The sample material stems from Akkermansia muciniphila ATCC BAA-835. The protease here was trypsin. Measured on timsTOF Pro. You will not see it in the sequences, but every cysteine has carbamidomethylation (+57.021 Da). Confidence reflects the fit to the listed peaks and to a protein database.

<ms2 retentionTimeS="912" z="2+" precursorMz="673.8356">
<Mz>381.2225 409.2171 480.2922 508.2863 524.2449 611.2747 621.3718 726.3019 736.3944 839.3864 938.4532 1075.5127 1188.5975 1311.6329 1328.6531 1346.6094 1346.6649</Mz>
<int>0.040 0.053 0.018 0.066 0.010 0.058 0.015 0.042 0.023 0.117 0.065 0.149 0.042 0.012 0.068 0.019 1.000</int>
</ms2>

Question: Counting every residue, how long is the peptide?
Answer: It contains 12 residues.

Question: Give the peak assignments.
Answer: 524.2449 y4 | 611.2747 y5 | 726.3019 y6 | 839.3864 y7 | 938.4532 y8 | 1075.5127 y9 | 1188.5975 y10 | 409.2171 b4 | 508.2863 b5 | 621.3718 b6 | 736.3944 b7 | 381.2225 a4 | 480.2922 a5 | 1346.6649 parent

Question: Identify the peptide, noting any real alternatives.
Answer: GTLHVLDSSFDR
Estimated confidence: confident

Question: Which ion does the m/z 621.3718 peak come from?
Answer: The peak at m/z 621.3718 comes from b6, that is, the first 6 residues (GTLHVL), charge 1+.

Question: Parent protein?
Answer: Phosphoglucomutase/phosphomannomutase alpha/beta/alpha domain I (Amuc_0155, B2ULV5), residues 245 to 256.